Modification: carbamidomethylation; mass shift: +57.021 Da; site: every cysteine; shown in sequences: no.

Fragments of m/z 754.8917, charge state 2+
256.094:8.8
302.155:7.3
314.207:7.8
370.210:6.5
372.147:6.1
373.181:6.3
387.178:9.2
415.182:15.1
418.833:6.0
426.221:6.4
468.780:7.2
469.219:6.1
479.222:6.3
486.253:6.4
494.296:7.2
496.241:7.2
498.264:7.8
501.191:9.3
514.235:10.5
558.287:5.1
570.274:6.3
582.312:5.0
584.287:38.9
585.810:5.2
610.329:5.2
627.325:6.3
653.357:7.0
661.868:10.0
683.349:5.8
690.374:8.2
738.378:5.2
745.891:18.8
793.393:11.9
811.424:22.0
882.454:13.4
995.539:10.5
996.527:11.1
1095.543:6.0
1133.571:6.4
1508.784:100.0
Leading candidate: EGDLVLAQVGTHGGR (very strong)
Mods: none | Formula: C63H105N21O22 | Theoretical neutral mass: 1507.7743 Da | Precursor error: -3.6 ppm | Matched intensity: 63% | Backbone bonds with an ion: 9 of 14 | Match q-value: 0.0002 | Source protein: Ribonuclease R (rnr, A0A0H3CAS2) | Position in protein: 194-208 | Organism: Caulobacter vibrioides | Precursor neutral mass: 1507.769 Da | Order not shown by the fragments: D3-L4, G10-T11, H12-R15
What each peak is: 1508.784 is p, 584.287 is y6, 811.424 is y8, 745.891 is p-H2O(2+), 415.182 is b4, 882.454 is y9, 793.393 is y8-H2O, 995.539 is y10, 661.868 is y13(2+), 690.374 is y14(2+), 498.264 is y10(2+), 496.241 is b5-H2O, 653.357 is y13-NH3(2+), 426.221 is y4, 627.325 is b6, 683.349 is y7

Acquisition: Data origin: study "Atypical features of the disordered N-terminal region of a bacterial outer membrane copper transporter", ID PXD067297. Material from Caulobacter vibrioides NA1000 was analysed. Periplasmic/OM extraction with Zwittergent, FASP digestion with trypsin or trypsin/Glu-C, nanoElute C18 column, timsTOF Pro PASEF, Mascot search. The sample: strain: NA1000; medium: PYE. The proteins were cleaved with trypsin. Tandem mass spectra were obtained on timsTOF Pro.